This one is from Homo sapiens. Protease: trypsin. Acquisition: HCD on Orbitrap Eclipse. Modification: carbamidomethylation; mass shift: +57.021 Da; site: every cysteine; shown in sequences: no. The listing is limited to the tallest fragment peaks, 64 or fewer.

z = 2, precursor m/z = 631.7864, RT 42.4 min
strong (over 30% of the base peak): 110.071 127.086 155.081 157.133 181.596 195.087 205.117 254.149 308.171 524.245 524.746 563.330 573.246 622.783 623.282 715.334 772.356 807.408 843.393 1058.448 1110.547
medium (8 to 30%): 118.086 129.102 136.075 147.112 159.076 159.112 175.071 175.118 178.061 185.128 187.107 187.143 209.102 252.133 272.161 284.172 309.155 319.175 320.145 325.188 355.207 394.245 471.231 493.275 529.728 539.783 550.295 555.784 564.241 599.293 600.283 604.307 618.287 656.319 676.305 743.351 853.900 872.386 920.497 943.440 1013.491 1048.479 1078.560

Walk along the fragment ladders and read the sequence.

At charge 2+, a precursor m/z of 631.7864 gives a neutral mass of 1261.558 Da.

y series, read from the C-terminus, starting from water plus a proton (19.018):
y1 118.086: +99.068 = V
y2 205.117: +87.031 = S
y3 320.145: +115.028 = D
The last y ion falls 942.42 short of MH+, which corresponds to a gap of unknown composition

Stepping through the b ions from the N-terminus, beginning from a proton (1.007):
b2 195.087: +194.080 = perhaps G + H (order unknown)
b3 308.171: +113.084 = L/I
b4 471.231: +163.060 = Y
b5 599.293: +128.062 = Q
b6 656.319: +57.026 = G
b7 743.351: +87.032 = S
b8 872.386: +129.035 = E
b? 1058.448: +186.062 = perhaps W, or A + D, or E + G (order unknown)
Gap from the last b ion to MH+ - H2O: 186.11 = perhaps S + V (order unknown)

Across the two ladders, b 872.386 to the complement of y 320.145: 71.04 = A

These singly charged ions give only part of the sequence: [gap 194.080]LYQGSEADSV. Leu and Ile weigh the same, so both are written L.

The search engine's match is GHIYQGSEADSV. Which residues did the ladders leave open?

GH weighs 194.080, for the gap of 194.080.
The whole peptide comes to 1261.557 Da, against 1261.558 measured.

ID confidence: high
Peak labels: 110.07 -> Imm-H, 118.09 -> y1, 136.08 -> Imm-Y, 187.11 -> y2-H2O, 195.09 -> b2, 205.12 -> y2, 308.17 -> b3, 320.15 -> y3, 471.23 -> b4, 529.73 -> b10 2+, 564.24 -> b11-H2O 2+, 573.25 -> b11 2+, 599.29 -> b5, 622.78 -> precursor-H2O 2+, 623.28 -> precursor-H2O 2+ isotope, 656.32 -> b6, 743.35 -> b7, 872.39 -> b8, 1058.45 -> b10